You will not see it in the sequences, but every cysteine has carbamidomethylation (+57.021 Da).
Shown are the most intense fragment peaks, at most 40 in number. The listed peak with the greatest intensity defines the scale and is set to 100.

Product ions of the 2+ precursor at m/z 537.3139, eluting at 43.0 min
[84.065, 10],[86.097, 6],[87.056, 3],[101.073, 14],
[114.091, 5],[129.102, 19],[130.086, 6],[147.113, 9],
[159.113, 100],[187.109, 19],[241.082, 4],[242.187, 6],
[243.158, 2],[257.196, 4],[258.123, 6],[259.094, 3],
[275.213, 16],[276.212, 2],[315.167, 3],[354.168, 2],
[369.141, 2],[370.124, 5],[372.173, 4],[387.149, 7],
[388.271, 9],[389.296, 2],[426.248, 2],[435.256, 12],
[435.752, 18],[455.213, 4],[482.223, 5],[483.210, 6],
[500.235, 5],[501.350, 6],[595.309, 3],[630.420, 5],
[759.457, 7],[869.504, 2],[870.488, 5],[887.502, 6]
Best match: SVQEEIIKK
Assignment confidence: 0.99
Mods: none | Mass error: +0.4 ppm | Matched intensity: 75% | Backbone bonds with an ion: 5 of 8 | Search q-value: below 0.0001 | Source protein: Elongation factor G (fusA, Q04MH7) | Organism: Streptococcus pneumoniae | Measured neutral mass: 1072.613 Da
Matched peaks: immonium L/I = 86.10 | y1-H2O = 129.10 | y1-NH3 = 130.09 | y1 = 147.11 | a2 = 159.11 | b2 = 187.11 | EE-H2O internal = 241.08 | IK internal = 242.19 | y2-H2O = 257.20 | EE internal = 259.09 | y2 = 275.21 | b3 = 315.17 | QEE-H2O internal = 369.14 | QEE internal = 387.15 | y7-H2O++ = 435.26 | y7-NH3++ = 435.75 | QEEI internal = 500.24 | y5 = 630.42 | y6 = 759.46 | y7-H2O = 869.50 | y7-NH3 = 870.49 | y7 = 887.50

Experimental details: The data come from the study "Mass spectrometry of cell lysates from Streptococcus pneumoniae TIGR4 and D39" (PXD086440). The study covers Streptococcus pneumoniae TIGR4 and Streptococcus pneumoniae D39. The protein sample was treated with trypsin for digestion. Instrument for these spectra: Q Exactive HF.